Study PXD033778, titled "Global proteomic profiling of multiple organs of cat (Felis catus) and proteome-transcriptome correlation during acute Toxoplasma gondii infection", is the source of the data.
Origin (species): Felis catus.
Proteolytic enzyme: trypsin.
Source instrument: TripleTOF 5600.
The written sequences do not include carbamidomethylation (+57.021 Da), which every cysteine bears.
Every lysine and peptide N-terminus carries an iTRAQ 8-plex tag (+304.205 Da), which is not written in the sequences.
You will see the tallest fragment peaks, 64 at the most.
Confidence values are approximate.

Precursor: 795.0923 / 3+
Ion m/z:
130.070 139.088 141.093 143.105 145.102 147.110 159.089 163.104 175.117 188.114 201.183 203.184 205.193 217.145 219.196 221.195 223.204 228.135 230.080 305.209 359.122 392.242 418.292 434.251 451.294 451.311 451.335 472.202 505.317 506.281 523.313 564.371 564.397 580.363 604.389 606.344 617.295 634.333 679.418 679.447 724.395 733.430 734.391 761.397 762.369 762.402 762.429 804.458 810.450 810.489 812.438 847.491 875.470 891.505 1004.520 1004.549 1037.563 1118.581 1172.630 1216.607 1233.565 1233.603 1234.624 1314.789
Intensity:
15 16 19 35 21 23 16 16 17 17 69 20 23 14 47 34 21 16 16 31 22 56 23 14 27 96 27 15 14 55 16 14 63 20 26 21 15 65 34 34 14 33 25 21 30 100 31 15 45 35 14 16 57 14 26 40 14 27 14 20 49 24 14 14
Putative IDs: {"SNQQLENDLNLMDIK": "99%"}
Modifications: only the fixed ones
Elemental formula: C87[13C]14H171N27[15N]2O34S
Precursor error: -5.2 ppm
Backbone bonds with an ion: 11 of 14
From protein: IQ motif containing GTPase activating protein 1 (IQGAP1, A0ABI7Y4J9)
Protein positions: 902-916
Protein's organism: Felis catus
Neutral mass: 2382.255 Da
Ion assignments:
ion	m/z
tag ion	305.209
b1	392.242
y1	451.311
internal LEND	472.202
b2	506.281
y2	564.397
a3	606.344
b3	634.333
y3	679.418
b4	762.402
y4	810.450
y12++	875.470
b6	1004.520
b7	1118.581
b8	1233.603